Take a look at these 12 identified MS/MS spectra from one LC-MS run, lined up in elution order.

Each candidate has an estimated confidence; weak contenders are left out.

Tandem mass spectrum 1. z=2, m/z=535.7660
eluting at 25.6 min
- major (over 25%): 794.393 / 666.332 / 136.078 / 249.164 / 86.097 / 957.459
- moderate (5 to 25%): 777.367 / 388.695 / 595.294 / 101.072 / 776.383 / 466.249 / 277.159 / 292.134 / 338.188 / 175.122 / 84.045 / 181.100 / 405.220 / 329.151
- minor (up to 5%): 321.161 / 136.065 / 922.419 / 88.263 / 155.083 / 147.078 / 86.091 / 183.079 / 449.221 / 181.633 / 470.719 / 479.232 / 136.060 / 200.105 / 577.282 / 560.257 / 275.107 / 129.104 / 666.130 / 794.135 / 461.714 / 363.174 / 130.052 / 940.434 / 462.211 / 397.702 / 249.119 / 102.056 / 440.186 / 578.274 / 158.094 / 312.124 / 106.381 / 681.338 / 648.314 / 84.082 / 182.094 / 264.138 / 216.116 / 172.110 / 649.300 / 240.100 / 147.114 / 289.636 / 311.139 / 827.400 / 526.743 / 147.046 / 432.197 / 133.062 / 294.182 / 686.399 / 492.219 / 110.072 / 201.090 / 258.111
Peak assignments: 175.122: y1, 338.188: y2, 466.249: y3, 595.294: y4, 666.332: y5, 794.393: y6, 397.702: y6²⁺, 957.459: y7, 479.232: y7²⁺, 277.159: b2, 405.220: b3, 158.094: y1-NH3, 321.161: y2-NH3, 449.221: y3-NH3, 577.282: y4-H2O, 289.636: y4-NH3²⁺, 649.300: y5-NH3, 776.383: y6-H2O, 777.367: y6-NH3, 388.695: y6-H2O²⁺, 940.434: y7-NH3, 470.719: y7-NH3²⁺, 249.164: a2, 172.110: int. QA-CO, 183.079: int. AE-H2O, 200.105: int. QA, 201.090: int. AE, 240.100: int. EQ-H2O, 258.111: int. EQ, 264.138: int. YQ-CO, 292.134: int. YQ, 311.139: int. QAE-H2O, 329.151: int. QAE, 363.174: int. YQA, 492.219: int. YQAE, 84.045: imm. E-H2O, 86.097: imm. L/I, 101.072: imm. Q, 102.056: imm. E, 136.078: imm. Y
Call: IYQAEQYR
Assignment confidence: almost certain
Molecular formula: C48H71N13O15 | Order taken from the database: none

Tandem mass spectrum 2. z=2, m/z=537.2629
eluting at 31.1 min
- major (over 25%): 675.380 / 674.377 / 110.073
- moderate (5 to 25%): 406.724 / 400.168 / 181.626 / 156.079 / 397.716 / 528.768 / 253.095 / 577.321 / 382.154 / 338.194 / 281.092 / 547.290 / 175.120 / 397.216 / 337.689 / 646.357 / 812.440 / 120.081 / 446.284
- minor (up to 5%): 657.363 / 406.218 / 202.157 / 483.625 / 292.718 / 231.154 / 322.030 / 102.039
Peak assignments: 175.120: y1, 446.284: y4, 577.321: y5, 674.377: y6, 337.689: y6²⁺, 406.218: y7²⁺, 400.168: b3, 397.216: y7-H2O²⁺, 382.154: b3-H2O, 253.095: int. DH, 110.073: imm. H, 120.081: imm. F
Call: FDHPMGTIR
Assignment confidence: almost certain
Molecular formula: C47H72N14O13S | Order taken from the database: F1-D2, G6-I8

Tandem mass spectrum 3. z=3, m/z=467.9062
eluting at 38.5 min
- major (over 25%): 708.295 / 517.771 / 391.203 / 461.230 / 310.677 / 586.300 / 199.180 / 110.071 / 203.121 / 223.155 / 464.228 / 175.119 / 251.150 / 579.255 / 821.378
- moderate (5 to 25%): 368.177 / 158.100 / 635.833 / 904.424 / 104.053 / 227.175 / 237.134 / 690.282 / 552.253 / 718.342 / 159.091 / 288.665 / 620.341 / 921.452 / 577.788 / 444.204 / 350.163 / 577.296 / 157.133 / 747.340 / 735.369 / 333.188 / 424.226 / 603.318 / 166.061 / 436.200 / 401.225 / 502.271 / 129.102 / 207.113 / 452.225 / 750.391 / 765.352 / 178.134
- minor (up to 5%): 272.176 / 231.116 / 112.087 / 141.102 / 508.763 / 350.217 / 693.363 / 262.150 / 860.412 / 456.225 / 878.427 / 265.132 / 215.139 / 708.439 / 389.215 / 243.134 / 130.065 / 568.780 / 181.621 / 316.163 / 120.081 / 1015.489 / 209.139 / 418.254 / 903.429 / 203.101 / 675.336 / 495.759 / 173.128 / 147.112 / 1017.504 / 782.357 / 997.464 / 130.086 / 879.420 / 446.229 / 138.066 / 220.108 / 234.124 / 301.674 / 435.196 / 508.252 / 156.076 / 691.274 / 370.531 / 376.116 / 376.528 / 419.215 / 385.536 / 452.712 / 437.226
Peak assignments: 175.119: y1, 418.254: y3, 620.341: y5, 310.677: y5²⁺, 735.369: y6, 921.452: y7, 461.230: y7²⁺, 517.771: y8²⁺, 586.300: y9²⁺, 391.203: y9³⁺, 635.833: y10²⁺, 424.226: y10³⁺, 231.116: b2, 368.177: b3, 782.357: b6, 401.225: y3-NH3, 502.271: y4-NH3, 251.150: y4-H2O²⁺, 603.318: y5-NH3, 301.674: y5-H2O²⁺, 718.342: y6-NH3, 903.429: y7-H2O, 904.424: y7-NH3, 452.225: y7-H2O²⁺, 452.712: y7-NH3²⁺, 1017.504: y8-NH3, 508.763: y8-H2O²⁺, 577.296: y9-H2O²⁺, 577.788: y9-NH3²⁺, 350.163: b3-H2O, 203.121: a2, 203.101: int. TT, 209.139: int. VH-CO, 237.134: int. VH, 350.217: int. VHI, 437.226: int. HIW, 552.253: int. HIWD, 104.053: imm. M, 110.071: imm. H, 112.087: imm. R-NH3, 159.091: imm. W
Call: MVHIWDTTSRR
Assignment confidence: almost certain
Molecular formula: C60H96N20O17S | Order taken from the database: S9-R10

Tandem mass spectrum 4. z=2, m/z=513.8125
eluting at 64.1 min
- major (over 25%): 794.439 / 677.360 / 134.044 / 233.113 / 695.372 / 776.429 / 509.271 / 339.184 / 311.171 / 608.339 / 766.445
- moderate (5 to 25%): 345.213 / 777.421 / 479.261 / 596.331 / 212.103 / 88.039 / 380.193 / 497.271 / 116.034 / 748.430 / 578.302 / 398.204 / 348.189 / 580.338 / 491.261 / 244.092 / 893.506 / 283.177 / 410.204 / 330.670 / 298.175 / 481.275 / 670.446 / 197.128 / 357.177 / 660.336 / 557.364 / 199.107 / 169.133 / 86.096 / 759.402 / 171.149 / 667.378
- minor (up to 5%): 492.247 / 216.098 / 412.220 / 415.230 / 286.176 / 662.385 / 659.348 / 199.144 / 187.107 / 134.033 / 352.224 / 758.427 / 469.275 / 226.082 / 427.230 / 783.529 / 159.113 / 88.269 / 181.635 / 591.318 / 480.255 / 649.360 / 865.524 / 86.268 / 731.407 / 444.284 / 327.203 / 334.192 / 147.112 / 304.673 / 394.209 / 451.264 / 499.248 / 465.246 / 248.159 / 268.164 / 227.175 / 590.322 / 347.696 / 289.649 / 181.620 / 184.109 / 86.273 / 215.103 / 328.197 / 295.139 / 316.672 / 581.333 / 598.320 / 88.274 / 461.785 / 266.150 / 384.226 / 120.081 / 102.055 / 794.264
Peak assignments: 147.112: y1, 248.159: y2, 345.213: y3, 444.284: y4, 557.364: y5, 670.446: y6, 783.529: y7, 244.092: b2, 357.177: b3, 327.203: y3-H2O, 226.082: b2-H2O, 216.098: a2, 86.096: imm. L/I, 102.055: imm. E
Call: NELILVPTK
Assignment confidence: highly likely
Molecular formula: C47H83N11O14 | Order taken from the database: N1-E2

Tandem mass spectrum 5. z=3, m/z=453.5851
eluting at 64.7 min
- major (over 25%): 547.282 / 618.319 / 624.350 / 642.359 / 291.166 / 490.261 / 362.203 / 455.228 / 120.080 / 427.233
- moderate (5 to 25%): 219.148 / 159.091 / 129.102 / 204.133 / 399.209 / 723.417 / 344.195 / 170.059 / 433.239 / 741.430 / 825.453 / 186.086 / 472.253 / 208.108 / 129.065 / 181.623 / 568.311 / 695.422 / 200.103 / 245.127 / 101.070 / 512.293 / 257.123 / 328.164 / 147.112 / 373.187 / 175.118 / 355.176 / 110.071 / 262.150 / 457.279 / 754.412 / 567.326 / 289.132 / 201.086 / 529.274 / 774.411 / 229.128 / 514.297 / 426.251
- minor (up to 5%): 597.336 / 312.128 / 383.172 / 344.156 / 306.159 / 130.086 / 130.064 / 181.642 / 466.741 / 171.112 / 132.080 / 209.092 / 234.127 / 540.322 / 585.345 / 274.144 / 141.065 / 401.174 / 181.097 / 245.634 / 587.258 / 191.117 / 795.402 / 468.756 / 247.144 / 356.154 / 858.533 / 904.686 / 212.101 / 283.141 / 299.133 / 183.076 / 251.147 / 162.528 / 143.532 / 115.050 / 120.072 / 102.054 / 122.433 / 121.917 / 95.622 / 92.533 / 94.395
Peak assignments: 147.112: y1, 204.133: y2, 291.166: y3, 362.203: y4, 433.239: y5, 490.261: y6, 245.634: y6²⁺, 547.282: y7, 274.144: y7²⁺, 618.319: y8, 774.411: y10, 373.187: b3, 472.253: b4, 585.345: b5, 642.359: b6, 741.430: b7, 129.102: y1-H2O, 130.086: y1-NH3, 344.195: y4-H2O, 529.274: y7-H2O, 208.108: b2-H2O, 209.092: b2-NH3, 355.176: b3-H2O, 455.228: b4-NH3, 568.311: b5-NH3, 624.350: b6-H2O, 723.417: b7-H2O, 101.070: a1, 115.050: int. GG, 129.065: int. AG, 171.112: int. IG, 186.086: int. AGG, 200.103: int. GAA, 219.148: int. FV-CO, 245.127: int. PF, 247.144: int. FV, 257.123: int. AGGA, 457.279: int. PFVI, 120.080: imm. F
Call: QPFVIGVAGGAASGK
Assignment confidence: almost certain
Molecular formula: C61H99N17O18 | Order taken from the database: Q1-F3

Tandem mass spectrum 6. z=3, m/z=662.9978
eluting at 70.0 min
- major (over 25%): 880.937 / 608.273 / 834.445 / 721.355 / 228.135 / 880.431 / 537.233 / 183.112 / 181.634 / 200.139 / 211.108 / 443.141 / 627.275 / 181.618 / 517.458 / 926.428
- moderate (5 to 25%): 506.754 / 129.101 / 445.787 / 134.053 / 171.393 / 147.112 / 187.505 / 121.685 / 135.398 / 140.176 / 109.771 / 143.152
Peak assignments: 147.112: y1, 537.233: y5, 608.273: y6, 721.355: y7, 834.445: y8, 880.431: y16²⁺, 228.135: b2, 926.428: b8, 129.101: y1-H2O, 211.108: b2-NH3, 200.139: a2, 443.141: int. PDDD, 880.937: y16²⁺ M+1
Call: LNPDDDKQNILLAGMSDK
Assignment confidence: highly likely
Molecular formula: C83H139N23O31S | Order taken from the database: L1-N2, P3-Q8, N9-I10, G14-D17

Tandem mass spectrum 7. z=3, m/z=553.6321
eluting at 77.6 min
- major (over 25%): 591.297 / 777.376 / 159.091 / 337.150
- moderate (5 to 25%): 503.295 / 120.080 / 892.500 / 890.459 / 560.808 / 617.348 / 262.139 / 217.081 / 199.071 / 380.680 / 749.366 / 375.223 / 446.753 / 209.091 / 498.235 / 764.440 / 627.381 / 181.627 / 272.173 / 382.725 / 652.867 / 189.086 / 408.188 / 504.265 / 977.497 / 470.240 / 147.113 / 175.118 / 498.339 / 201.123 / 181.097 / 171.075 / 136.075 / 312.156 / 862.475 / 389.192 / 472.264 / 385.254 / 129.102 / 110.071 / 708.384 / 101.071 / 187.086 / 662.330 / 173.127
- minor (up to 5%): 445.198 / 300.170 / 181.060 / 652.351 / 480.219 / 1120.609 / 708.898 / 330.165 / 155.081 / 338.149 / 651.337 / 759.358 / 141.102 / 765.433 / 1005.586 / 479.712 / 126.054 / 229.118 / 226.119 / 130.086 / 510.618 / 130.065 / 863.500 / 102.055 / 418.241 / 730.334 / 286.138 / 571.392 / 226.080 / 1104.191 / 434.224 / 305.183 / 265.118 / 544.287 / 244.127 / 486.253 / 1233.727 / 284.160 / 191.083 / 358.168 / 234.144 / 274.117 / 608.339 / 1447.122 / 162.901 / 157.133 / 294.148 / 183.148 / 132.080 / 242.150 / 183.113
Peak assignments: 175.118: y1, 272.173: y2, 385.254: y3, 498.339: y4, 627.381: y5, 764.440: y6, 382.725: y6²⁺, 418.241: y7²⁺, 892.500: y8, 446.753: y8²⁺, 1005.586: y9, 503.295: y9²⁺, 1120.609: y10, 560.808: y10²⁺, 617.348: y11²⁺, 652.867: y12²⁺, 765.433: y14²⁺, 510.618: y14³⁺, 608.339: y11-H2O²⁺, 708.384: y13-NH3²⁺, 209.091: b2-H2O, 337.150: b3-H2O, 408.188: b4-H2O, 102.055: a1, 242.150: int. IGA, 286.138: int. DIG, 101.071: imm. Q, 110.071: imm. H
Call: EPQALDIGAHEILPR
Assignment confidence: almost certain
Molecular formula: C73H119N21O23 | Order taken from the database: P2-Q3
Probably mixed in: ESLWSELDK/2 at m/z 553.77, with 147.113: y1, 217.081: b2, 262.139: y2, 330.165: b3, 375.223: y3, 504.265: y4, 591.297: y5, 777.376: y6, 890.459: y7, 977.497: y8

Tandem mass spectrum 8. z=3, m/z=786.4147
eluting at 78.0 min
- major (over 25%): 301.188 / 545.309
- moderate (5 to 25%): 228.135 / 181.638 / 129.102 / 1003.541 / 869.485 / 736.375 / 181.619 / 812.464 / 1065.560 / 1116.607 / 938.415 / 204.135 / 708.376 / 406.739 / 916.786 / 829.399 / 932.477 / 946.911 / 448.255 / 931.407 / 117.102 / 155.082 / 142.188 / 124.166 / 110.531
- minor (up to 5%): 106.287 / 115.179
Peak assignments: 204.135: y2, 301.188: y3, 448.255: y4, 545.309: y5, 812.464: y8, 406.739: y8²⁺, 869.485: y9, 1065.560: y22²⁺, 228.135: b2, 736.375: b7, 1003.541: b10, 1116.607: b11, 129.102: y1-H2O, 708.376: a7, 155.082: int. GP
Call: VQSLGNHPVAINNGSGPGIPFPGK
Assignment confidence: highly likely
Molecular formula: C105H165N31O31 | Order taken from the database: V1-Q2, S3-H7, P8-A10, N12-S15, P17-I19, G23-K24

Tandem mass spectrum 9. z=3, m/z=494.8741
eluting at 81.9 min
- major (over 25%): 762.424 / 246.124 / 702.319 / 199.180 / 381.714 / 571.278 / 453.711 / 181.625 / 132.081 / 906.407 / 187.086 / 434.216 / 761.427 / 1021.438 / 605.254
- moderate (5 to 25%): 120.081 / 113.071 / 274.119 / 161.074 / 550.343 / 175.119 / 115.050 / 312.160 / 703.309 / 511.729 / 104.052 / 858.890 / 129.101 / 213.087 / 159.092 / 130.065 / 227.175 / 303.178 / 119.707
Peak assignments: 175.119: y1, 303.178: y2, 434.216: y3, 571.278: y4, 702.319: y5, 906.407: y7, 453.711: y7²⁺, 1021.438: y8, 605.254: y10²⁺, 274.119: b2, 246.124: a2, 104.052: imm. M, 120.081: imm. F, 159.092: imm. W
Call: SWGMDGFMHMQR
Assignment confidence: almost certain
Molecular formula: C63H91N19O17S3 | Order taken from the database: S1-W2, G3-M4, G6-F7

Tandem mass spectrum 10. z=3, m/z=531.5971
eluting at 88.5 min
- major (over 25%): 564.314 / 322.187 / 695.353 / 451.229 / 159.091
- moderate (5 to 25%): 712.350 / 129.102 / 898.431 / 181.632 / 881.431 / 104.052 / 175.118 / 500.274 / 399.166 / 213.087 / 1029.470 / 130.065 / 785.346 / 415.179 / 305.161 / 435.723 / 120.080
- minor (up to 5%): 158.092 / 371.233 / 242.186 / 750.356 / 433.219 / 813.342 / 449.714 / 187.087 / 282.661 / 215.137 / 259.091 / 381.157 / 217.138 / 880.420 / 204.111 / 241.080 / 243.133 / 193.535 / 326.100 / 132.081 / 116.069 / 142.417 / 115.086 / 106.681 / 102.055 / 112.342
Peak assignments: 175.118: y1, 322.187: y2, 451.229: y3, 564.314: y4, 282.661: y4²⁺, 695.353: y5, 881.431: y6, 242.186: b2, 371.233: b3, 500.274: b4, 712.350: b6, 898.431: b7, 449.714: b7²⁺, 1029.470: b8, 158.092: y1-NH3, 305.161: y2-NH3, 433.219: y3-H2O, 880.420: b7-H2O, 213.087: int. PD, 215.137: int. LE-CO, 241.080: int. EE-H2O, 243.133: int. LE, 259.091: int. EE, 399.166: int. PDW, 102.055: imm. E, 104.052: imm. M, 120.080: imm. F, 159.091: imm. W
Call: LKEEPDWMLEFR
Assignment confidence: almost certain
Molecular formula: C73H109N17O21S | Order taken from the database: L1-K2, P5-D6

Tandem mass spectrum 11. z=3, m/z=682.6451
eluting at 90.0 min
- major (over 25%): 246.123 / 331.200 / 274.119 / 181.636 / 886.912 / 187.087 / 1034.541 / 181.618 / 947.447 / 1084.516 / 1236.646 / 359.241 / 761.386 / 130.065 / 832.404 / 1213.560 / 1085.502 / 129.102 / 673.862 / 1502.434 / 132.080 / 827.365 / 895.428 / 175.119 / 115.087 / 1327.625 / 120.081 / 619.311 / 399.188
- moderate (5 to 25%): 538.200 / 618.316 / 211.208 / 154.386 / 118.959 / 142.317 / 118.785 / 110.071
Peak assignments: 175.119: y1, 359.241: y3, 761.386: y7, 832.404: y8, 947.447: y9, 1084.516: y10, 1213.560: y11, 886.912: y16²⁺, 274.119: b2, 246.123: a2, 110.071: imm. H
Call: SWTDMVLEHDATGEDALR
Assignment confidence: highly likely
Molecular formula: C86H132N24O32S | Order taken from the database: S1-W2, T3-L7, T12-D15, A16-L17

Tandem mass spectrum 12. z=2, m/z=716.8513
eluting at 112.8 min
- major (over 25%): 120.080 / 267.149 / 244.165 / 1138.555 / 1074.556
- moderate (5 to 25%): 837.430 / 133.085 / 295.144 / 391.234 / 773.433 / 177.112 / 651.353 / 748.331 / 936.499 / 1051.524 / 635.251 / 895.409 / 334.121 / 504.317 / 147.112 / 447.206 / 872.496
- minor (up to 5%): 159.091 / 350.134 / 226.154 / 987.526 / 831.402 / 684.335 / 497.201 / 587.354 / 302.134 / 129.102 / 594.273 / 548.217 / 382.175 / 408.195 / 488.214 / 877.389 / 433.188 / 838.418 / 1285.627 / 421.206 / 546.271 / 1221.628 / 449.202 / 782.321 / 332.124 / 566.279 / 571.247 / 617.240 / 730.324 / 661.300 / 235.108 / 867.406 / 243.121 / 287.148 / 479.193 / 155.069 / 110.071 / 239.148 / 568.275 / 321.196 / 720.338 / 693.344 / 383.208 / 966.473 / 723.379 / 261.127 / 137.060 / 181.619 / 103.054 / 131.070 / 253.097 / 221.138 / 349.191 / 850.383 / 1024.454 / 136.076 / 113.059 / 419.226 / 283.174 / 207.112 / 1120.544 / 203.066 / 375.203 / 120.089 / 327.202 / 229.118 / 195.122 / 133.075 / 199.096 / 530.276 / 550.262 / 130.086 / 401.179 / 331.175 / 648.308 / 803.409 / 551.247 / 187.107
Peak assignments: 147.112: y1, 244.165: y2, 391.234: y3, 504.317: y4, 651.353: y5, 837.430: y6, 936.499: y7, 1051.524: y8, 1138.555: y9, 1285.627: y10, 295.144: b2, 382.175: b3, 497.201: b4, 129.102: y1-H2O, 130.086: y1-NH3, 226.154: y2-H2O, 587.354: y5-CH4SO, 773.433: y6-CH4SO, 872.496: y7-CH4SO, 987.526: y8-CH4SO, 1074.556: y9-CH4SO, 1120.544: y9-H2O, 1221.628: y10-CH4SO, 479.193: b4-H2O, 1024.454: b8-H2O, 267.149: a2, 203.066: int. SD, 207.112: int. FS-CO, 235.108: int. FS, 261.127: int. M[Oxidation]L, 302.134: int. SDV, 332.124: int. FSD-H2O, 334.121: int. WM[Oxidation], 350.134: int. FSD, 401.179: int. DVW, 408.195: int. M[Oxidation]LF, 433.188: int. VWM[Oxidation], 447.206: int. WM[Oxidation]L, 449.202: int. FSDV, 488.214: int. SDVW, 546.271: int. VWM[Oxidation]L, 548.217: int. DVWM[Oxidation], 594.273: int. WM[Oxidation]LF, 120.080: imm. F, 159.091: imm. W
Call: FFSDVWM[Oxidation]LFPK
Assignment confidence: almost certain
Molecular formula: C72H97N13O16S | Order taken from the database: none

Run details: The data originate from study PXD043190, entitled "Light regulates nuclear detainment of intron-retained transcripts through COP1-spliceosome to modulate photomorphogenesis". Origin (species): Arabidopsis thaliana. Conditions of this sample: genotype: DCS3 overexpression (HA tag); treatment: immunoprecipitation bait DCS3 (HA tag). The digestion used trypsin. Spectra were recorded on Orbitrap Fusion using HCD fragmentation.